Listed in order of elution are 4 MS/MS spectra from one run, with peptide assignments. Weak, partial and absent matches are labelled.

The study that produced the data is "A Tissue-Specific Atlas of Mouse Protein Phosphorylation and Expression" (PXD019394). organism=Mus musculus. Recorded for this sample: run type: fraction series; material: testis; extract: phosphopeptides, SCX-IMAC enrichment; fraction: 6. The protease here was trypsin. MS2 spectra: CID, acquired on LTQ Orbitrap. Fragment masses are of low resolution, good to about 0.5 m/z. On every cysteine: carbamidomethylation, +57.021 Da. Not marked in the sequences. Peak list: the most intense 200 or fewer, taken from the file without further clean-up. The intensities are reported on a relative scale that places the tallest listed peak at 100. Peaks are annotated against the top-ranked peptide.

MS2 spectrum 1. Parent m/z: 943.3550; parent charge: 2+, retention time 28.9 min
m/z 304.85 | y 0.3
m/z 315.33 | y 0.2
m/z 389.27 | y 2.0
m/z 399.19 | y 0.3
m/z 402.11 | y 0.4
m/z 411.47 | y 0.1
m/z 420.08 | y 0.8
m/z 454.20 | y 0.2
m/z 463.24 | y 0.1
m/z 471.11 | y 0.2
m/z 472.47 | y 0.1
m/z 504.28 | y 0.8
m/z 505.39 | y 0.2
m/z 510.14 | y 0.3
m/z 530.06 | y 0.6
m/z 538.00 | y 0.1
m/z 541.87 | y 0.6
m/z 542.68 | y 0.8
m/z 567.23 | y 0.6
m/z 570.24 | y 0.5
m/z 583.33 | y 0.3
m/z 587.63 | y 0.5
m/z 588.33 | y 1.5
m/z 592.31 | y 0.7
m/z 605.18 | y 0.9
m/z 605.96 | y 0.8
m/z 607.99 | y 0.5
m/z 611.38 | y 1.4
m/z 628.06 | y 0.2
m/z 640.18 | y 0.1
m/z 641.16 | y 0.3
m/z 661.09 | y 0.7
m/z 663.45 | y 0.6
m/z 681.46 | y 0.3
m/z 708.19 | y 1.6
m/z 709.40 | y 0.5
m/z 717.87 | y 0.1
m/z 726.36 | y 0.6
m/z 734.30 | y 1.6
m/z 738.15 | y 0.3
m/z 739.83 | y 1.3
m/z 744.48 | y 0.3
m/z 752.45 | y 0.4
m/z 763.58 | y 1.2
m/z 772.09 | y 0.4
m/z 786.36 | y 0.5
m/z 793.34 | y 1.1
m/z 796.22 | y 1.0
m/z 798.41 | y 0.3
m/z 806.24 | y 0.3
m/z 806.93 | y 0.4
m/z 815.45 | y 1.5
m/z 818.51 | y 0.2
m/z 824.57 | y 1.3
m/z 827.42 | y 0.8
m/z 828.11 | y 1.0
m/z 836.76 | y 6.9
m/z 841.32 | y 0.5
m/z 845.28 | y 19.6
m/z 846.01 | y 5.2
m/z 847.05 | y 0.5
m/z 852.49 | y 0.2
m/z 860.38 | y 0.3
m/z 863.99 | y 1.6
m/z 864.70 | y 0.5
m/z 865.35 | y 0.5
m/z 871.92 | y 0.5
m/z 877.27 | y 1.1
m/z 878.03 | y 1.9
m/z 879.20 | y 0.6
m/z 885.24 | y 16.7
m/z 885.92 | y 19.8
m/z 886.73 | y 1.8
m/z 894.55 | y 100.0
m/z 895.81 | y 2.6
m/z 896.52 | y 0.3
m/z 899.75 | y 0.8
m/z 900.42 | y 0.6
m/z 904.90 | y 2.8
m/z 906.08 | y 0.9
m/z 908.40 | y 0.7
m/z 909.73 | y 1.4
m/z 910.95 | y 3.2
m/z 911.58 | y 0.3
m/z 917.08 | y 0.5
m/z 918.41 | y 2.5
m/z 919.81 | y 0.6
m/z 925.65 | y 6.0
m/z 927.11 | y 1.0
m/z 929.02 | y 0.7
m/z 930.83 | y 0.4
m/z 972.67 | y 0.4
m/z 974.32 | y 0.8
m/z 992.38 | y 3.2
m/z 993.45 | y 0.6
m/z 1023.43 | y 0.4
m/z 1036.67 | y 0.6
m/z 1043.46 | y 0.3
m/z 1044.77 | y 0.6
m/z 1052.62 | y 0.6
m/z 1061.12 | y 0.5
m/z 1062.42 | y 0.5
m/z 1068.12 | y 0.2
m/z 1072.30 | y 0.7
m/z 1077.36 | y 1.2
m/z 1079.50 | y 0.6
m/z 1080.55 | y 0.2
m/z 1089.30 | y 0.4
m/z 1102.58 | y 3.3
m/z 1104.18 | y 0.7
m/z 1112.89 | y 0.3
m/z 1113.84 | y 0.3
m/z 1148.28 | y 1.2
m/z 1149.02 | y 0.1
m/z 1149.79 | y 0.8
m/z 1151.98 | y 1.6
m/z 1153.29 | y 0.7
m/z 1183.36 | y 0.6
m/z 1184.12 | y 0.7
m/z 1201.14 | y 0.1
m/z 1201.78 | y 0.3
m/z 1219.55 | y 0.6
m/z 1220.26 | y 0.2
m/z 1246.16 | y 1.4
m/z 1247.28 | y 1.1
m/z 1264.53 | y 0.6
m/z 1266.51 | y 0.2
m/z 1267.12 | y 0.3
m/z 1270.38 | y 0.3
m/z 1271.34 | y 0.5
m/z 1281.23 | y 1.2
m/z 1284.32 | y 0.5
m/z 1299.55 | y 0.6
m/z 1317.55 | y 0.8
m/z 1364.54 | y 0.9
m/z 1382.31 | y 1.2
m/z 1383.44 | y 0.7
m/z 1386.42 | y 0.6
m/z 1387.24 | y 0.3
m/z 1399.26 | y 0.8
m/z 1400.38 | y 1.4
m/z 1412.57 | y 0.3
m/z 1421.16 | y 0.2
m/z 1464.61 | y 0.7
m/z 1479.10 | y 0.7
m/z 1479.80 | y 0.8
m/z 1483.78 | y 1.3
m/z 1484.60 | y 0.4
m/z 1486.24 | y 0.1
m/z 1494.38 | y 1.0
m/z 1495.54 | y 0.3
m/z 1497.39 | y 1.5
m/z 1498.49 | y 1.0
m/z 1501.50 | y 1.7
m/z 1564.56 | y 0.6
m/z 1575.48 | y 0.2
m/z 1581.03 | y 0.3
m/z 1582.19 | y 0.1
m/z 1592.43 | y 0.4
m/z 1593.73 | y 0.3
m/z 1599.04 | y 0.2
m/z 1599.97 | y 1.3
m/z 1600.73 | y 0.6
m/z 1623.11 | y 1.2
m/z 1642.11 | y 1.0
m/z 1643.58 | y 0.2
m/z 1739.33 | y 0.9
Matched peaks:
  845.28 y7-18
  894.55 p-98^2
  992.38 y8
  993.45 y8 M+1
Best candidate: SAKDS[+79.9663]ASS[+79.9663]EEETDLEK
Estimated confidence: 45%
Close rivals: SAKDS[+79.9663]AS[+79.9663]SEEETDLEK (prob. 30%); SAKDSAS[+79.9663]S[+79.9663]EEETDLEK (prob. 10%)
These differ only in where the modification sits.

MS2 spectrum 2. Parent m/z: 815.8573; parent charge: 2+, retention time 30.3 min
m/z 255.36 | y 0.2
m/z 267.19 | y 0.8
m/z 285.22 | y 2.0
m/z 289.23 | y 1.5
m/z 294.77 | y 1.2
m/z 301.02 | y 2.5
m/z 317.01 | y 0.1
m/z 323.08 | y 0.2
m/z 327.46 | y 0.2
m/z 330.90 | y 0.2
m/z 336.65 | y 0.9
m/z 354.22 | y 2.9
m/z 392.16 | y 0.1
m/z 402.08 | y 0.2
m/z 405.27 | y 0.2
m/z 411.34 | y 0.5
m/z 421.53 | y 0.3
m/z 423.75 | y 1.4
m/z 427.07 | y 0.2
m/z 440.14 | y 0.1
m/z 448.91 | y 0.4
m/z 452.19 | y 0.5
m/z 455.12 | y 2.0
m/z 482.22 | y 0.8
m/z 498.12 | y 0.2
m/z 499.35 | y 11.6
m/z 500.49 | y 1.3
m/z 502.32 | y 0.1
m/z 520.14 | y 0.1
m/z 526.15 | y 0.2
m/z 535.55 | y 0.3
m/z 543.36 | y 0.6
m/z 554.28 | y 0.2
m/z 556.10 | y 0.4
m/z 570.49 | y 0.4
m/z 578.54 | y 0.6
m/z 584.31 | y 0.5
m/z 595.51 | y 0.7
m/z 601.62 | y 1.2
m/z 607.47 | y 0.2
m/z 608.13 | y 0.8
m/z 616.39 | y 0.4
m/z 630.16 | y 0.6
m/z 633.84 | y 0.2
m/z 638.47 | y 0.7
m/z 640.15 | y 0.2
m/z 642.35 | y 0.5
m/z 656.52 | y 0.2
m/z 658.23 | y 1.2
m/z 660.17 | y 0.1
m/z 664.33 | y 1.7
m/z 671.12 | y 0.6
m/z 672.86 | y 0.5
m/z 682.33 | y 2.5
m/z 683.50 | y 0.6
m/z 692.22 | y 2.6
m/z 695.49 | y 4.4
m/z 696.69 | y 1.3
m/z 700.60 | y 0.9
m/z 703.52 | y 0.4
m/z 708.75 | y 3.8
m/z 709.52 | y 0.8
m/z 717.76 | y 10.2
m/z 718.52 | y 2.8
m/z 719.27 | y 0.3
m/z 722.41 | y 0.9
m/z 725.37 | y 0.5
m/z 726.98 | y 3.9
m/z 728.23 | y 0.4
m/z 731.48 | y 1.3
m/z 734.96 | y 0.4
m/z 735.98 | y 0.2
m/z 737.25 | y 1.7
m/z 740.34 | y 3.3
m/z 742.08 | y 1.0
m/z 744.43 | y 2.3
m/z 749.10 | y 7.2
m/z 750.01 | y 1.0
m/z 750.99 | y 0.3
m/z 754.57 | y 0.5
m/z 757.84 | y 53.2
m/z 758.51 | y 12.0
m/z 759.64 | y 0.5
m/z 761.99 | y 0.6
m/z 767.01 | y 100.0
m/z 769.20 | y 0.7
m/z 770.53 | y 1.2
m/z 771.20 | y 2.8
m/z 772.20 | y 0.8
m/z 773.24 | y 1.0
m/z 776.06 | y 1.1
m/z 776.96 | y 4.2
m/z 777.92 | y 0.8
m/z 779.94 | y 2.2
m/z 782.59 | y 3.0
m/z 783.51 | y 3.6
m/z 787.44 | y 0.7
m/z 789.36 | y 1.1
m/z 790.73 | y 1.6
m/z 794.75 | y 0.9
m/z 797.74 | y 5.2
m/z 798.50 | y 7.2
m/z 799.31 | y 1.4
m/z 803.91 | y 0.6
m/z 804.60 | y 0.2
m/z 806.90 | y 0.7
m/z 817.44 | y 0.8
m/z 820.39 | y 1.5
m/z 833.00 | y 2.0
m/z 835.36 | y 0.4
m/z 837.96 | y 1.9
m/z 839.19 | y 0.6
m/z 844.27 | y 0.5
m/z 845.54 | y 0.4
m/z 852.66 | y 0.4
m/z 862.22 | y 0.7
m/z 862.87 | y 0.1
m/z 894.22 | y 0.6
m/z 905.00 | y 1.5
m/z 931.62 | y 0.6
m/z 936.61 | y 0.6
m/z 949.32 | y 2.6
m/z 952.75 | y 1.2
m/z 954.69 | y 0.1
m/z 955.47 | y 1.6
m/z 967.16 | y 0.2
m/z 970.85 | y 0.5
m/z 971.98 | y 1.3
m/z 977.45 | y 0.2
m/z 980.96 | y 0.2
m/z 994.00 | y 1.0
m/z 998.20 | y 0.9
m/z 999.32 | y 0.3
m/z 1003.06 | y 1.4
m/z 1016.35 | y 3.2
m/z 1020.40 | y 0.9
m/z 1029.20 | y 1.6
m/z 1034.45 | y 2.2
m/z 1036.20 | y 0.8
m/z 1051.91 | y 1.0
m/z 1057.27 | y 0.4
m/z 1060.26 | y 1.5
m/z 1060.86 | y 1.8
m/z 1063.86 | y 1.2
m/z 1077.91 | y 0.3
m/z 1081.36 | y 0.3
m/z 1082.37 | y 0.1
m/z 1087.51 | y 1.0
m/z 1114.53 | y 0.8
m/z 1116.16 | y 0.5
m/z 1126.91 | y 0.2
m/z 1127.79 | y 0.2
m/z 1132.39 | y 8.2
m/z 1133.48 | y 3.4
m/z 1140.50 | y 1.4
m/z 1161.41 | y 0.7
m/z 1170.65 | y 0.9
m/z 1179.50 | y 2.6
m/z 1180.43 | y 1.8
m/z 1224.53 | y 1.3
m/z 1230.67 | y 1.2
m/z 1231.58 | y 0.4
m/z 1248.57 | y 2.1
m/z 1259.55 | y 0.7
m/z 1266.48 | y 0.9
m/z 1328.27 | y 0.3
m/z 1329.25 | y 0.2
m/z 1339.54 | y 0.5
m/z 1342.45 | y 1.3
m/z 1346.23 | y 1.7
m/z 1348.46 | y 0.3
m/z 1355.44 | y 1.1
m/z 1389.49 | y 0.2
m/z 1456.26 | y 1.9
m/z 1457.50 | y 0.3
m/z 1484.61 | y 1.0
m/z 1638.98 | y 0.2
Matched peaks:
  354.22 b3-98
  499.35 y4
  500.49 y4 M+1
  682.33 b5
  683.50 b5 M+1
  695.49 y6
  767.01 p-98^2
  949.32 y8
  1016.35 b8-17
  1034.45 b9-98
  1132.39 b9
  1133.48 b9 M+1
  1179.50 y10
  1180.43 y10 M+1
  1248.57 y11-98
Best candidate: RQS[+79.9663]TESS[+79.9663]PVPLNR
Estimated confidence: 55%
Close rivals: RQS[+79.9663]TES[+79.9663]SPVPLNR (prob. 40%)
These differ only in where the modification sits.

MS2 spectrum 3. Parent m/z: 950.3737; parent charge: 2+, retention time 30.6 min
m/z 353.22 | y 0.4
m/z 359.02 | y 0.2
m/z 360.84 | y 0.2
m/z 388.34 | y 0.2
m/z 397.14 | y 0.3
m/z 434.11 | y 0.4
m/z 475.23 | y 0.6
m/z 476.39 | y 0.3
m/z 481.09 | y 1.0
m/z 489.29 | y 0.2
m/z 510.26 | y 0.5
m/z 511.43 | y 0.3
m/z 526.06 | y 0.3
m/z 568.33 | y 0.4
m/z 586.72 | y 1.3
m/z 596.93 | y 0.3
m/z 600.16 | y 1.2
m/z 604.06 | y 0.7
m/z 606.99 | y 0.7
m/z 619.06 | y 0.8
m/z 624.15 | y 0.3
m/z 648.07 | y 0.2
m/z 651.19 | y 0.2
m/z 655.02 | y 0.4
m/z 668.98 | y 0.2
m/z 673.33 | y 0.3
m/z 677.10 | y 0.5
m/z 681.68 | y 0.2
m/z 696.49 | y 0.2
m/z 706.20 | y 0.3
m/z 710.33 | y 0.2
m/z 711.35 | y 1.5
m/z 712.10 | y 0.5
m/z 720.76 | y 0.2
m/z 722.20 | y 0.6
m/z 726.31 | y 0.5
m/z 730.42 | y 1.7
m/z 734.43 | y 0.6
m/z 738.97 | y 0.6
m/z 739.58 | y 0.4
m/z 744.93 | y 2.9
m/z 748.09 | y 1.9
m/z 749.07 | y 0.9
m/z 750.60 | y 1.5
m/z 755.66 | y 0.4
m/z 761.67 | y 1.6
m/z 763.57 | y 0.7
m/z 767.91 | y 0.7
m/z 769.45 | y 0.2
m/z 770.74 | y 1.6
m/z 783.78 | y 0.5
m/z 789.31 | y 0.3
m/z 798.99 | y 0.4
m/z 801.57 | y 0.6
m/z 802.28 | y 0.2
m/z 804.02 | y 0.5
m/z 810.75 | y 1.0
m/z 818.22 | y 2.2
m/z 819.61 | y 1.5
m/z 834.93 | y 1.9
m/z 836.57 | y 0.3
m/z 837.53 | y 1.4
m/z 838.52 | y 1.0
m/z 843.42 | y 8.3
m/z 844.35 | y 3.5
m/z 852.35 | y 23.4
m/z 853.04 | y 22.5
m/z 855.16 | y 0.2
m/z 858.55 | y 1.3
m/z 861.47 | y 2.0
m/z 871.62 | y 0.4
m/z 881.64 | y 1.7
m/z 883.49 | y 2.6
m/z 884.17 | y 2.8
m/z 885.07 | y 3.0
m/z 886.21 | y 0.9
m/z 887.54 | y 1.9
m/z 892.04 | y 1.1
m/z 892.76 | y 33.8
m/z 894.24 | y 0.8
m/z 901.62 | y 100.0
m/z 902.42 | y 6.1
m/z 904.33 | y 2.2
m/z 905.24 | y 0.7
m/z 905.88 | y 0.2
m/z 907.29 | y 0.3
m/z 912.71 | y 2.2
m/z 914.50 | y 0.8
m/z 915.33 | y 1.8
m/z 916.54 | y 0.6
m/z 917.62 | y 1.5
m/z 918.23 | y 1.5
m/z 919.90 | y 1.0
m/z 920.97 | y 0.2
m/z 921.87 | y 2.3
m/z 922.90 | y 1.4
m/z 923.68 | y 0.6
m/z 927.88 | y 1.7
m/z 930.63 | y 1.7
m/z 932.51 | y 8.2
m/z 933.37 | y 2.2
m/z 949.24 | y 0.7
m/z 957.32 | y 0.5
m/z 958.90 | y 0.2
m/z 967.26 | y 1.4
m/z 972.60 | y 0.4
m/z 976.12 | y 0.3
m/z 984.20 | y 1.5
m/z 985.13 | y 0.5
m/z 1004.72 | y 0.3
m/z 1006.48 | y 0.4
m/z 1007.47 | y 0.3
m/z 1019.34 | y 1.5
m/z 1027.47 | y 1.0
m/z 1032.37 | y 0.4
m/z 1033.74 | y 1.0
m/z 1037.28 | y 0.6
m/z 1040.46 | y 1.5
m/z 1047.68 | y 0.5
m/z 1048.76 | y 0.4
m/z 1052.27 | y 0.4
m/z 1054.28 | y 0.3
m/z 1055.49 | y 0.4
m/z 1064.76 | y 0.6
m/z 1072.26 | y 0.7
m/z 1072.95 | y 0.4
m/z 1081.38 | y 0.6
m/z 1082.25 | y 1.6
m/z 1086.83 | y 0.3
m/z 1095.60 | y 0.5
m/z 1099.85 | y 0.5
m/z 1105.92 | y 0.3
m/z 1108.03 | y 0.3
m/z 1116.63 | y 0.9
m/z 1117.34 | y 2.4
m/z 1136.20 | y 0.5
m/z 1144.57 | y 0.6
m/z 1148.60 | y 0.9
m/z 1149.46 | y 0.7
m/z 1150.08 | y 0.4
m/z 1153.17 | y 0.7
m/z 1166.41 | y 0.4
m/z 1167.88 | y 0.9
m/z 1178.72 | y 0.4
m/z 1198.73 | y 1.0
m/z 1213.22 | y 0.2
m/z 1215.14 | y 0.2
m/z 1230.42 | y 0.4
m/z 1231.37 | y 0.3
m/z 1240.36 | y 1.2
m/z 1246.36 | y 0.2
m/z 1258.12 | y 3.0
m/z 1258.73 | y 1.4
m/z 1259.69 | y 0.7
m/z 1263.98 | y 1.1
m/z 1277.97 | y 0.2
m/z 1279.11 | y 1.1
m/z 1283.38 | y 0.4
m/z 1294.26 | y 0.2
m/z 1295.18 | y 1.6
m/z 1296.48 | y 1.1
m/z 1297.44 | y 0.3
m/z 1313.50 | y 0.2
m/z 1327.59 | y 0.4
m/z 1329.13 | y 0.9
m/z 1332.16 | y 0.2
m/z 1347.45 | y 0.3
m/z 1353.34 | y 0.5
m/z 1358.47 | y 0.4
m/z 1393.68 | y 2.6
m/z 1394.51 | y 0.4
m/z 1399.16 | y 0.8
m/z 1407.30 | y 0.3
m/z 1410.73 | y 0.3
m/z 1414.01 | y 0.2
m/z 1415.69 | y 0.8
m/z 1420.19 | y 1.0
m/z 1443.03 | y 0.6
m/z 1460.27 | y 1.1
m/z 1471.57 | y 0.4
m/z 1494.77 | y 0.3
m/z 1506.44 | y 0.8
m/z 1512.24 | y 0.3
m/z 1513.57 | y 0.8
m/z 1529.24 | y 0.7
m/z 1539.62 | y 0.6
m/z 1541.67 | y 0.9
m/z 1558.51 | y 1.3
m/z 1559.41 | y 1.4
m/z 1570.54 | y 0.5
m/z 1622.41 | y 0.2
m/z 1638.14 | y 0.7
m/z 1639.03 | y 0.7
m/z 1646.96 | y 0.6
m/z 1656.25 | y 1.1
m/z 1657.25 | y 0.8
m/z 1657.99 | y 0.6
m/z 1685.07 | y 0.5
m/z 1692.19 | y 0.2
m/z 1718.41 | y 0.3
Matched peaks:
  818.22 b7
  901.62 p-98^2
  1393.68 y13-18
  1394.51 y13-18 M+1
Best candidate: FNVKEEAS[+79.9663]SGSESGS[+79.9663]PK
Estimated confidence: 50%
Close rivals: FNVKEEAS[+79.9663]SGSES[+79.9663]GSPK (prob. 10%); FNVKEEAS[+79.9663]SGS[+79.9663]ESGSPK (prob. 10%); FNVKEEAS[+79.9663]S[+79.9663]GSESGSPK (prob. 5%); anything else (prob. 25%)
These differ only in where the modification sits.

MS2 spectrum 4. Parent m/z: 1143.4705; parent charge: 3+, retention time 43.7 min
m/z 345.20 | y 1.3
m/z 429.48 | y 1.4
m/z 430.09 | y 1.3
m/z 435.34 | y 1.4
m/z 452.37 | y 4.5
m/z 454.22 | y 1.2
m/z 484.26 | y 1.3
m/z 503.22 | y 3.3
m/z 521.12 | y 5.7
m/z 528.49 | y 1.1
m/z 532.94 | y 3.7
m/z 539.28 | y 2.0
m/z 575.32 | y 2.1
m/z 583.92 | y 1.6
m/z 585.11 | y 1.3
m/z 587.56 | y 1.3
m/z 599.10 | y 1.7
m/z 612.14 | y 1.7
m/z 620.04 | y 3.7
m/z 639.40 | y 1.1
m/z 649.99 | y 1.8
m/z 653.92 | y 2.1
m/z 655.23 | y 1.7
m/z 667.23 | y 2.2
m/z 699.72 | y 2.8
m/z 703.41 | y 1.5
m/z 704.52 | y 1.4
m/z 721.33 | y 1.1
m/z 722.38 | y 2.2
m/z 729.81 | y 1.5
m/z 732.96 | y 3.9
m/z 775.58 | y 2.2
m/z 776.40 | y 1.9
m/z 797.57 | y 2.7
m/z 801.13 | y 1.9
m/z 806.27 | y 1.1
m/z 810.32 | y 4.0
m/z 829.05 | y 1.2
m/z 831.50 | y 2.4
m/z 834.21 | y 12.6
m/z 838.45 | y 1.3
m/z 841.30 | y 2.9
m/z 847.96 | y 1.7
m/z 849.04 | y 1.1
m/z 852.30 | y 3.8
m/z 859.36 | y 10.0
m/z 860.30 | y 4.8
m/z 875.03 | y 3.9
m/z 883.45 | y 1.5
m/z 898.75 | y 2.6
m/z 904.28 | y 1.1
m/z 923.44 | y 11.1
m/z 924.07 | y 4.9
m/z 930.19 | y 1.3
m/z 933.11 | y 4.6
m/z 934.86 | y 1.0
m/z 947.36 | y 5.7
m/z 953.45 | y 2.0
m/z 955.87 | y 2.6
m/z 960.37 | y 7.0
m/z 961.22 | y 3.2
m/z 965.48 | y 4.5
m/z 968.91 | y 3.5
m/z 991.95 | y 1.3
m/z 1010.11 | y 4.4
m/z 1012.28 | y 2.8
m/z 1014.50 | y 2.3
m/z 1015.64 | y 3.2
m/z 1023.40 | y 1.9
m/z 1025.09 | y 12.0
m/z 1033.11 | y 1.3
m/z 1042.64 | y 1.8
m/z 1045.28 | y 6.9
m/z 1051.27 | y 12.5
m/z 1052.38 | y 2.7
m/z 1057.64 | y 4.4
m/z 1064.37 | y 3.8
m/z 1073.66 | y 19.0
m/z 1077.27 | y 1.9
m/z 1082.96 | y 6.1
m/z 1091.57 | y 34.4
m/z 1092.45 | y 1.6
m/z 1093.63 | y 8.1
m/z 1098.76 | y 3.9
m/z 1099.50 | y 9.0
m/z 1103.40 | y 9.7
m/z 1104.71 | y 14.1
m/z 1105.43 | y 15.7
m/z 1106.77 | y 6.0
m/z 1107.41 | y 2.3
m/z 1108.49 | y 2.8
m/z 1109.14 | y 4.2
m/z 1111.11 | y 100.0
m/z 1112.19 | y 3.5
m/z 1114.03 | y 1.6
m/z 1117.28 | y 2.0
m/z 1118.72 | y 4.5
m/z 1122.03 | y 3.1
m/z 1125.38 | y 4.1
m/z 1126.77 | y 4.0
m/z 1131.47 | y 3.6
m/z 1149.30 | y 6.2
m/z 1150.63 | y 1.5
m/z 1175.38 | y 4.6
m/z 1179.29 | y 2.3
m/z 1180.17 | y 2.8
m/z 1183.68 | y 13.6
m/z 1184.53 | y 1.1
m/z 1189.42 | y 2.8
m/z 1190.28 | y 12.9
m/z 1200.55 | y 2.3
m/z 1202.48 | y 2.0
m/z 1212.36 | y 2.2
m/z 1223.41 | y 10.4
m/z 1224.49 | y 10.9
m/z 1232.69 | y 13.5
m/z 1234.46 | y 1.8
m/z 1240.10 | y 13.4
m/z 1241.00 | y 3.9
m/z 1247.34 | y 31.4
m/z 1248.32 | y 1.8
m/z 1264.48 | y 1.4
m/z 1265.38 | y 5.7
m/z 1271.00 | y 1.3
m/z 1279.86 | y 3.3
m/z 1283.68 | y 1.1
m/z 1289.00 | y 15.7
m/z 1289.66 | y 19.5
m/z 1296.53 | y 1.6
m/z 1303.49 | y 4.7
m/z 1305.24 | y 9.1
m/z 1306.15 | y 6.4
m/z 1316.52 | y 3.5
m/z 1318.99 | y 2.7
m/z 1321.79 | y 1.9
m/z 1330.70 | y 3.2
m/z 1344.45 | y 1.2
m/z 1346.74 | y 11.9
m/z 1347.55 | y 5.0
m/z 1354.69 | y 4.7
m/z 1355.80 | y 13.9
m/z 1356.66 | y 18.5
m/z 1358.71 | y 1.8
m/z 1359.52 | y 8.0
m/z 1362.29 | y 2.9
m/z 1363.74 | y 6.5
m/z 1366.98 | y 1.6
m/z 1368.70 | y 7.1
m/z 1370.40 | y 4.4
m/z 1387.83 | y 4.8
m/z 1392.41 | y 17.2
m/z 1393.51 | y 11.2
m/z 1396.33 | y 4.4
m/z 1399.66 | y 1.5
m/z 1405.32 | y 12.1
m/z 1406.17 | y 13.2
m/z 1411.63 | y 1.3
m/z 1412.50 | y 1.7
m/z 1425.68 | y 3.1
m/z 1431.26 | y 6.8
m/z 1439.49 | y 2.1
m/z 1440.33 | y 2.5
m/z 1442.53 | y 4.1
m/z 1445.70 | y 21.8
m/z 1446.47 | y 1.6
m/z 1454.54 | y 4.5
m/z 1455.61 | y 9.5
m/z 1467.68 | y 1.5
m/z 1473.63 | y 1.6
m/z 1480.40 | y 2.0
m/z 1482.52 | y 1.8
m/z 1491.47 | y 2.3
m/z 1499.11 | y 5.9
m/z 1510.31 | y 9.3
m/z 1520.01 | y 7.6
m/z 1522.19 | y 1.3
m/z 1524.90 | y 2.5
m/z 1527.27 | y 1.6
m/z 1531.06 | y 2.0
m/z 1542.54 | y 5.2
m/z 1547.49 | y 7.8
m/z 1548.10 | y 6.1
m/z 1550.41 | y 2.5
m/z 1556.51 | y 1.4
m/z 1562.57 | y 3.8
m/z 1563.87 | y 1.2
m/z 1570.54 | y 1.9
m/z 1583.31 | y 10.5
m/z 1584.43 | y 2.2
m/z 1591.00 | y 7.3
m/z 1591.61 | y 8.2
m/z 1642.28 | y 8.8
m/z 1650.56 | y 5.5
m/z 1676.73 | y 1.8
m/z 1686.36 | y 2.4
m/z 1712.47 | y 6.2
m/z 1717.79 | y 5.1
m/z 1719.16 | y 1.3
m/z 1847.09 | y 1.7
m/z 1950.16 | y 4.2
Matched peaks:
  452.37 y4
  521.12 b5
  539.28 y5
  834.21 b8-18
  852.30 b8
  859.36 y15^2
  923.44 y16^2
  965.48 b9
  1051.27 y9
  1073.66 y20^2
  1091.57 b21^2
  1103.40 y22-98^2
  1107.41 b10-18
  1111.11 p-98^3
  1125.38 b10
  1183.68 y23-98^2
  1212.36 b11
  1232.69 y23^2
  1240.10 y24-98^2
  1247.34 y11
  1248.32 y11 M+1
  1289.00 y24^2
  1316.52 b25^2
  1354.69 y25^2
  1405.32 y26^2
  1440.33 b28-98^2
  1445.70 b27^2 or y27-18^2
  1491.47 y13
  1510.31 y28-18^2
  1591.61 y30^2
  1717.79 y15
Best candidate: SCSGEVTMLCSAGAGDKPEEDPVSS[+79.9663]EESTGFK
Estimated confidence: 45%
Close rivals: SCSGEVTMLCSAGAGDKPEEDPVS[+79.9663]SEESTGFK (prob. 45%); SCSGEVTMLCSAGAGDKPEEDPVSSEES[+79.9663]TGFK (prob. 10%)
These differ only in where the modification sits.